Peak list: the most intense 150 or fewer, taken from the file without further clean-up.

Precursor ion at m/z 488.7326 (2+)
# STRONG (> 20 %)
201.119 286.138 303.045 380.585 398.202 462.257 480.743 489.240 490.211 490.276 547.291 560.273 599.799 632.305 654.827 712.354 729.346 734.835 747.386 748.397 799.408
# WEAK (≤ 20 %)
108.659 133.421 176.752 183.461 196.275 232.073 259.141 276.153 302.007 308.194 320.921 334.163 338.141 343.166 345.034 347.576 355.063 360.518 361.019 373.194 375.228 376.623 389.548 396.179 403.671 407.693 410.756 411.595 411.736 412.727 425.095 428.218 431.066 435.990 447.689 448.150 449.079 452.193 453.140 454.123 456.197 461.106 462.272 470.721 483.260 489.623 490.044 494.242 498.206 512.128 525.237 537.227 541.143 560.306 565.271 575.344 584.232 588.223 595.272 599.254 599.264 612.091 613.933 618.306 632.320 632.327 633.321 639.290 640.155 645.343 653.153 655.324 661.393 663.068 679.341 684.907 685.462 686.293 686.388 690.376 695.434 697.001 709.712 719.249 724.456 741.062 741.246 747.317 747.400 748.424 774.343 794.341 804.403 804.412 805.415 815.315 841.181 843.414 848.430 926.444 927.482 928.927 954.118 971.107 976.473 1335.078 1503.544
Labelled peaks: [(276.153, "y2"), (375.228, "y3"), (462.257, "y4"), (575.344, "y5"), (584.232, "b7-H2O"), (690.376, "y6"), (747.386, "y7"), (804.412, "y8"), (805.415, "y8+i"), (843.414, "y9-H2O")]
Best hit: DGGGDISVKE
Assignment confidence: strong
PTMs: none | Formula: C39H65N11O18 | Theoretical neutral mass: 975.4509 Da | Explained intensity: 11% | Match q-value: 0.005 | Species: Mus musculus | Neutral mass: 975.451 Da | Residues whose order the peaks leave open: D1-G2, K9-E10

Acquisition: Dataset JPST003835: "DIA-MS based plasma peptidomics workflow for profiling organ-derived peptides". Derived from Mus musculus. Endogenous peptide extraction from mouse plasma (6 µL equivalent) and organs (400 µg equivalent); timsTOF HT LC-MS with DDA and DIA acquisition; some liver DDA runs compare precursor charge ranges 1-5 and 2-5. Recorded for this sample: material: plasma; extract: endogenous peptide extract. Digestion: none; peptides measured without protease treatment. For these measurements the instrument was timsTOF HT.